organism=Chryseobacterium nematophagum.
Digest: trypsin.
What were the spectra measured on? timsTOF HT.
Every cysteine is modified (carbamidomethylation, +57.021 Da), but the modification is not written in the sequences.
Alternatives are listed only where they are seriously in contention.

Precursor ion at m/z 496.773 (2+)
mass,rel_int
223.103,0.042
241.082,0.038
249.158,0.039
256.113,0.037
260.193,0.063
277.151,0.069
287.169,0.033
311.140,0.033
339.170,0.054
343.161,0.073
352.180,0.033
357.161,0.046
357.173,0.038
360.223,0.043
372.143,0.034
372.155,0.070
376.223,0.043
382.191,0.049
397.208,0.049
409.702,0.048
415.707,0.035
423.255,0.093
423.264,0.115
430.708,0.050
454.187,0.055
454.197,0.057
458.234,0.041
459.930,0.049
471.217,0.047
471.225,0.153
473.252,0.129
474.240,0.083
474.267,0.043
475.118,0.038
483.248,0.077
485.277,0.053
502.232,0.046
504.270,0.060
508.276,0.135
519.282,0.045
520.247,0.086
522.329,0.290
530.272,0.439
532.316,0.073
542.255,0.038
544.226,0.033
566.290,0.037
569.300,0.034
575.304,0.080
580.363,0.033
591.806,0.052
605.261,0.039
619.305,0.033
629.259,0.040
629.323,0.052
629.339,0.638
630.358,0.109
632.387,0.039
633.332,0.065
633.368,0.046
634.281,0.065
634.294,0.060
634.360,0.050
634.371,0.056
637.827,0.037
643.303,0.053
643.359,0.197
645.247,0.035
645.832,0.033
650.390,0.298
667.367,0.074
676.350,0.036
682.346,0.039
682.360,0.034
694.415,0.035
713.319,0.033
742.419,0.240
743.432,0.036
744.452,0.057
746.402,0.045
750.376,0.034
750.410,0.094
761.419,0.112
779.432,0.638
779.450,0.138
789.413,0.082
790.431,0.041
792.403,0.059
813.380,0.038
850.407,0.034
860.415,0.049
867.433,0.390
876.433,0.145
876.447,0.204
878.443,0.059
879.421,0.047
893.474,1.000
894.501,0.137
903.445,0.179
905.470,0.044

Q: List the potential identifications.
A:
#1 VNENLYLK	high, 98%

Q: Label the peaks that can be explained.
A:
y2: 260.193
b3: 343.161
y3: 423.264
y5-17: 633.368
y5: 650.390
y6-18: 761.419
y6: 779.432
y7-17: 876.447
y7: 893.474

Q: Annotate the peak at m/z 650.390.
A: The peak at m/z 650.390 is y5: the last 5 residues (NLYLK), charge 1+.

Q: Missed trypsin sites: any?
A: None.